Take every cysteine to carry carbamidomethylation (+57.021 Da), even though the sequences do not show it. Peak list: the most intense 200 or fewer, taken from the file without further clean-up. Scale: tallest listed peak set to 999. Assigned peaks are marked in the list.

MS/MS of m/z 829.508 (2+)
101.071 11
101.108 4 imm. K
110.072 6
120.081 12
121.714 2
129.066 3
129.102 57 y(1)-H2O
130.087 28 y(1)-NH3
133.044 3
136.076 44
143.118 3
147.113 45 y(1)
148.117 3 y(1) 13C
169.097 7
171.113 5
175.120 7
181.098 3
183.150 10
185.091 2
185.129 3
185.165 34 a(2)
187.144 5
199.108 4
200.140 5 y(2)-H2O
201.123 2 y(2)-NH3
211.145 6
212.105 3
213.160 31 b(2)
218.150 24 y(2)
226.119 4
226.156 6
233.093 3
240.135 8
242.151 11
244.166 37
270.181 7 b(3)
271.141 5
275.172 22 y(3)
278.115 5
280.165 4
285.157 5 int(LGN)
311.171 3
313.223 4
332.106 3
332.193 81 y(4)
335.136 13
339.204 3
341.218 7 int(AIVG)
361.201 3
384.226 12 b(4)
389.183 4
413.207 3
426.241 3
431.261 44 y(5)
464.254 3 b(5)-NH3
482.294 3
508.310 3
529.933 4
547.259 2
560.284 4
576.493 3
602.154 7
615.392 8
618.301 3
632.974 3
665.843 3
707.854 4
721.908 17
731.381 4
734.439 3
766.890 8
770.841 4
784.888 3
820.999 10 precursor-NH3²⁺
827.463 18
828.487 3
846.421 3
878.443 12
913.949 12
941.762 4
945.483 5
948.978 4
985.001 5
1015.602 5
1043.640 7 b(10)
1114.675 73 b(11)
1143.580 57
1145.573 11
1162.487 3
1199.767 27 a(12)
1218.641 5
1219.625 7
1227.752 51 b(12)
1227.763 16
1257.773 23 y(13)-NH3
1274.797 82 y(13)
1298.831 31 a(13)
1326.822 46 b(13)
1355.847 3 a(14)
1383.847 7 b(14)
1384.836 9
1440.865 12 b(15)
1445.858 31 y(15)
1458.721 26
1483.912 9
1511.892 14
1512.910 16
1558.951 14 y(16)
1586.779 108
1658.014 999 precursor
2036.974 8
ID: VLGNPPRPLVAIVGGAK (prob. 0.99)
Modified residues: none | Matched intensity: 72% | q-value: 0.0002 | Measured neutral mass: 1657.001 Da

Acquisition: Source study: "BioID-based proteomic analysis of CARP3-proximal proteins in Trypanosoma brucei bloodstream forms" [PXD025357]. Material from Trypanosoma brucei was analysed. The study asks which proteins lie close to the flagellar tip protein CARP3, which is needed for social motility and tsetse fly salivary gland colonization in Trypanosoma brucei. The sample: material: cells; time: bloodstream form. The peptides come from proteins digested with trypsin. The instrument used was Q Exactive. Processing: isotope clusters collapsed and converted to charge 1; other peaks left as measured.